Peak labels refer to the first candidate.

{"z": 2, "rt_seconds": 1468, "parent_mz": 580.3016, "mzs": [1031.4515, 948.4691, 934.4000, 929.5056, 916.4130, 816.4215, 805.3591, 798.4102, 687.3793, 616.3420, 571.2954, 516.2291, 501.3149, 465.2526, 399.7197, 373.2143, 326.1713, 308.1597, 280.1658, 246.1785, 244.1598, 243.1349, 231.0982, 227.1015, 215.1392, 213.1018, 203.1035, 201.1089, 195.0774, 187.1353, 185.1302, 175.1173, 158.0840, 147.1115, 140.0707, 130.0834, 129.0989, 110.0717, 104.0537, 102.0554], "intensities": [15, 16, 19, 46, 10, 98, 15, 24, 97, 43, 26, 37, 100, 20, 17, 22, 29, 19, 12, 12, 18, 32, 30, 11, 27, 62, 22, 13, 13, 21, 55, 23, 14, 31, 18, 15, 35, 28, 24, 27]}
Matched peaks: 147.11 y1+ +K | 501.31 y4+ +TRP | 616.34 y5+ +D | 687.38 y6+ +A | 816.42 y7+ +E | 929.51 y8+ +L | 465.25 y8++ | 231.10 b2+ +ET | 798.41 y7-H2O+ | 326.17 b3-H2O+ | 102.06 a1+ | 203.10 a2+ | 571.30 precursor-H2O++ | 215.14 TL internal | 243.13 LE internal
Suggested sequence: ETLEADTRPK - 0.99
Modified residues: none
Elemental formula: C48H82N14O19
Intensity explained: 54%
From protein: Adaptin ear-binding coat-associated protein 1 (NECAP1, A0A8V1A2C4)
Residues: 175-184
Taxon: Gallus gallus
Observed mass: 1158.589 Da
Residues whose order the peaks leave open: E1-T2, T7-P9

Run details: The sample comes from Gallus gallus. Conditions of this sample: strain: specific-pathogen-free White Leghorn; material: spleen; time: 4 days post-infection. Protein digestion was performed with trypsin. The peptides were measured on Q Exactive.